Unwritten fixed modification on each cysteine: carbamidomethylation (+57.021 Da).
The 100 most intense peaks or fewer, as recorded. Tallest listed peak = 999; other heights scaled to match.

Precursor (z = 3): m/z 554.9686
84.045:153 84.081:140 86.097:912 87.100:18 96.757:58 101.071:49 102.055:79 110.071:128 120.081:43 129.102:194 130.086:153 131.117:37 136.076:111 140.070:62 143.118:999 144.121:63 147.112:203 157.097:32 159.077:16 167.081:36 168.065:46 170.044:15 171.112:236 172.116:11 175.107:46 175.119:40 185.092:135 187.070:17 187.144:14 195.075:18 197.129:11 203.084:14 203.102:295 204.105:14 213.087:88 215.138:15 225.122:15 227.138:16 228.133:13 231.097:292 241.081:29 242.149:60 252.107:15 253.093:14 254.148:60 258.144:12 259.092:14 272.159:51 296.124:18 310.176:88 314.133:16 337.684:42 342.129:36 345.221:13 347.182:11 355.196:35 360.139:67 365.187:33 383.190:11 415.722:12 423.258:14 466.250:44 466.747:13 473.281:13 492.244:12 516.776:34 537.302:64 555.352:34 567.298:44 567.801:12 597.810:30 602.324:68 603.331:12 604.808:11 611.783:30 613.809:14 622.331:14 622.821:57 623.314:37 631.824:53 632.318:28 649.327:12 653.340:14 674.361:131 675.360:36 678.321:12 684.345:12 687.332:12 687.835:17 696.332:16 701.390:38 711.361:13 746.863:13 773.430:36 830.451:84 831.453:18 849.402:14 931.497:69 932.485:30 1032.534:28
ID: IQVQHDQLVEQVAR
Estimated confidence: secure
Lower-ranked matches: none
Mods: none; Molecular formula: C71H119N23O23; Theoretical neutral mass: 1661.8849 Da; Mass error: -0.6 ppm; Matched intensity: 24%; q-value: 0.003; Source protein: PX domain-containing protein (TRIADDRAFT_29364, B3S4Z3); Precursor neutral mass: 1661.884 Da
Marked peaks: 84.05 -> imm E-H2O; 86.10 -> imm L/I; 87.10 -> imm L/I+i; 101.07 -> imm Q; 102.06 -> imm E; 110.07 -> imm H; 175.12 -> y1; 225.12 -> b2-NH3; 242.15 -> b2; 345.22 -> y3; 473.28 -> y4; 597.81 -> y10(2+); 602.32 -> y5; 603.33 -> y5+i; 701.39 -> y6
Another precursor seems to contribute: GLTEETTTGVHNLYK [z=3] - 147.11 -> y1; 171.11 -> b2; 272.16 -> b3; 310.18 -> y2; 423.26 -> y3; 537.30 -> y4; 674.36 -> y5; 773.43 -> y6; 830.45 -> y7; 931.50 -> y8

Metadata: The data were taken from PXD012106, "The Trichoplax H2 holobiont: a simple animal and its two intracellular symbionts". In terms of species, the sample is from Trichoplax sp. H2. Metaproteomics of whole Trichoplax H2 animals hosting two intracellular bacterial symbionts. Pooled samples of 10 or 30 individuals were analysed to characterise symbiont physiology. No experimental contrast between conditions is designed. Sample details: material: whole animals. Proteolysis was carried out with trypsin. Acquisition details: instrument Q Exactive, fragmentation HCD.